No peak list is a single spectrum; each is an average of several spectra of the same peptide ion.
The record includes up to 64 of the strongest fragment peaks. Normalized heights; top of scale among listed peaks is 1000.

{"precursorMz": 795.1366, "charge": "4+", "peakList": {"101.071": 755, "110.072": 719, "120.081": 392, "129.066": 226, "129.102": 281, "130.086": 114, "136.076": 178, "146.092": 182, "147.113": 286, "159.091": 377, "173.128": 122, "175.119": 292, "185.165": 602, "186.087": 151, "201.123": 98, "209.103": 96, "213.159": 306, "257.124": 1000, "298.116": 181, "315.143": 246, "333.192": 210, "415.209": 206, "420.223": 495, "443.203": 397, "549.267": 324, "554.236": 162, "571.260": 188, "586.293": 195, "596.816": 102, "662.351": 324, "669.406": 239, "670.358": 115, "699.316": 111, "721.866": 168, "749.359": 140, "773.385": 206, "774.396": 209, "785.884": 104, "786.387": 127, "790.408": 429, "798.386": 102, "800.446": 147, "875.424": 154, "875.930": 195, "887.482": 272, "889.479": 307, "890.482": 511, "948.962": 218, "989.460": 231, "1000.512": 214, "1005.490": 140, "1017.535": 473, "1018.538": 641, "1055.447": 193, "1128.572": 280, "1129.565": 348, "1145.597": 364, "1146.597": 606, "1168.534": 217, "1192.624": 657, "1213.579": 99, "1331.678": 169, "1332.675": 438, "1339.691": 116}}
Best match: VLAEM(+15.99)GHGDEIIFSDAHFPAHSMGPQVIR, good, 90%
Modified residues: oxidation on M5 | Molecular formula: C140H213N39O42S2 | Order not fixed by the main ion series: V1-L2, A3-E10, S14-D15, A16-H17, P19-H21, G24-I28
Peak annotations: 101.071 -> imm(Q) | 110.072 -> imm(H) | 1192.624 -> y11 | 185.165 -> a2 | 120.081 -> imm(F) | 213.159 -> b2 | 175.119 -> y1 | 887.482 -> y8 | 669.406 -> y6 | 948.962 -> y17²⁺ | 1168.534 -> b11 | 774.396 -> y14²⁺ | 875.930 -> y16²⁺ isotope | 1055.447 -> b10 | 875.424 -> y16²⁺ | 800.446 -> y7 | 749.359 -> b14-H2O²⁺ | 1005.490 -> y18²⁺ | 1339.691 -> y12 | 670.358 -> y12²⁺ | 596.816 -> y11²⁺

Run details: Biological source: Escherichia coli. For these spectra the fragmentation method was HCD.